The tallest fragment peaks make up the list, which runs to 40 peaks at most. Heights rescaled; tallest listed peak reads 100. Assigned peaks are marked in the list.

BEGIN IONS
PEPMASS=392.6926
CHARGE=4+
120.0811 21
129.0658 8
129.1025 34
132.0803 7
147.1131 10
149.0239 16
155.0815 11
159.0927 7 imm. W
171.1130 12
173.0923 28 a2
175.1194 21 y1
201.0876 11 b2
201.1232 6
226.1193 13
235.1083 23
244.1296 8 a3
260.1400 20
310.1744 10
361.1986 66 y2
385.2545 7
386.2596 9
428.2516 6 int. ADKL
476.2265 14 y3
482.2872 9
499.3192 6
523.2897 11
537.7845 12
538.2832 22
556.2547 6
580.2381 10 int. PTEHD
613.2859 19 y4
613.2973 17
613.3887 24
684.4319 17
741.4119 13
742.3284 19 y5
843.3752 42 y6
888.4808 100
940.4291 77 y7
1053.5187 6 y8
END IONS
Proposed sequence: AEADKLPTEHDWR
Confidence: 0.99
Mods: none | Molecular formula: C68H102N20O23 | Theoretical neutral mass: 1566.7427 Da | Precursor mass error: -0.9 ppm | Bonds covered: 9 of 12 | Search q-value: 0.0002 | Source protein: Digestive cysteine proteinase 2 (LOC113494464, A0A7E5VJZ2) | Species: Trichoplusia ni | Precursor neutral mass: 1566.741 Da

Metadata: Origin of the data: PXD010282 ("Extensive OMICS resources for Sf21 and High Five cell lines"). The study's record names Spodoptera frugiperda and Trichoplusia ni. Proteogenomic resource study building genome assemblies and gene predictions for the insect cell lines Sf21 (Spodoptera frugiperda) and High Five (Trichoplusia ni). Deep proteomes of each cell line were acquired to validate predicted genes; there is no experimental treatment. Recorded for this sample: strain: High Five; material: cells; extract: tryptic peptides, high pH reversed-phase prefractionated; method: MaxQuant Andromeda peak list, HCD FTMS. The digesting enzyme was trypsin. Multiply charged fragments may be listed at their singly charged m/z, since the data were charge-deconvoluted.